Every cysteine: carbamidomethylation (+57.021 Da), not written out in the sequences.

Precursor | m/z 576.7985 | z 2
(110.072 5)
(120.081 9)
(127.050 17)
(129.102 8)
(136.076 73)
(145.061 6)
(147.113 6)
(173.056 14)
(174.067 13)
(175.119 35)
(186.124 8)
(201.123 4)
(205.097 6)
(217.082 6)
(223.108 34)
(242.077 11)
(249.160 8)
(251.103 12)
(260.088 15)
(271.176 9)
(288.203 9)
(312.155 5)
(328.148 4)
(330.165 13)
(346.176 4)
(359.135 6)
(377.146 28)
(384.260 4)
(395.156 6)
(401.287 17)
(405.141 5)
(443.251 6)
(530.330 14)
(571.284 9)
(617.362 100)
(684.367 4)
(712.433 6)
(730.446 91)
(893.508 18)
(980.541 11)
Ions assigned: {"immonium Y": 136.076, "a2": 145.061, "b2": 173.056, "y1": 175.119, "internal LS": 201.123, "internal SE": 217.082, "internal SY-CO": 223.108, "b3-H2O": 242.077, "internal SY": 251.103, "b3": 260.088, "y2-NH3": 271.176, "y2": 288.203, "internal LSE-H2O": 312.155, "internal LSE": 330.165, "y3-NH3": 384.260, "y3": 401.287, "b4-H2O": 405.141, "internal LSEL": 443.251, "y4": 530.330, "y5": 617.362, "y6-H2O": 712.433, "y6": 730.446, "y7": 893.508, "y8": 980.541}
Proposed sequence: GDSYLSELIR (near certain, 99%)
Modifications: none
Formula: C50H81N13O18
Theoretical neutral mass: 1151.5823 Da
Mass error: +0.2 ppm
Matched intensity: 79%
Bonds covered: 8 of 9
Observed mass: 1151.582 Da
Order not fixed by the main ion series: G1-D2

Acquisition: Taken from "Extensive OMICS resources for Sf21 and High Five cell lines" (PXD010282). Species in the dataset: Spodoptera frugiperda and Trichoplusia ni. Sample details: strain: Sf21; material: cells; extract: tryptic peptides, high pH reversed-phase prefractionated; method: MaxQuant Andromeda peak list, HCD FTMS. The digestion used trypsin. These are deconvoluted peaks, so an ion of higher charge, the precursor included, can appear at its 1+ m/z.